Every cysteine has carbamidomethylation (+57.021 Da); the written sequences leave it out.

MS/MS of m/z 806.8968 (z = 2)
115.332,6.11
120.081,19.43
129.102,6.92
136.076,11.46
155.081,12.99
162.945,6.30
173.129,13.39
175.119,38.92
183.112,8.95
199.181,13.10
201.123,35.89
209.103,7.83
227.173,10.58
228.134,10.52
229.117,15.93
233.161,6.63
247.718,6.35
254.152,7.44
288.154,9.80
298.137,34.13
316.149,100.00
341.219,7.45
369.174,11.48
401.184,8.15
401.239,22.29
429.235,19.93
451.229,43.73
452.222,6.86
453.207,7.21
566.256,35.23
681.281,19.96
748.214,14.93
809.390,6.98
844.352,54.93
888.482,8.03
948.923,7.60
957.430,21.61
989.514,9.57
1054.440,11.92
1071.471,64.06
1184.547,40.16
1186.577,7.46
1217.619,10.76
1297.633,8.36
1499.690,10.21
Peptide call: ISDILNLYDDFER (99%)
Modified residues: none
Formula: C72H109N17O25
Precursor error: +0.6 ppm
Explained intensity: 81%
Bond coverage: 11 of 12
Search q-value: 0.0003
Source protein: Cullin-like protein, putative (PF3D7_0629800, C6KTD3)
Protein's organism: Plasmodium falciparum
Measured neutral mass: 1611.779 Da
Matched peaks: 120.081: imm(F); 136.076: imm(Y); 173.129: a2; 175.119: y1; 183.112: b2-H2O; 199.181: internal-IL-CO; 201.123: b2; 227.173: internal-IL; 228.134: internal-LN; 229.117: internal-DI; 288.154: a3; 298.137: b3-H2O; 316.149: b3; 341.219: internal-ILN; 401.239: a4; 429.235: b4; 451.229: y3; 566.256: y4; 681.281: y5; 844.352: y6; 957.430: y7; 1054.440: y8-NH3; 1071.471: y8; 1184.547: y9; 1297.633: y10; 1499.690: y12

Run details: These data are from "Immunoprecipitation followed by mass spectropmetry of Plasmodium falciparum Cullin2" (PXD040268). Sampled organism(s): Plasmodium falciparum 3D7. Sample details: material: asexual blood-stage parasites (saponin-isolated); genotype: PfCullin-2-cDDHA knock-in (HA-tagged); treatment: bait PfCullin-2-HA; extract: anti-HA immunoprecipitate. Digest: trypsin. Measured on Q Exactive HF (HCD).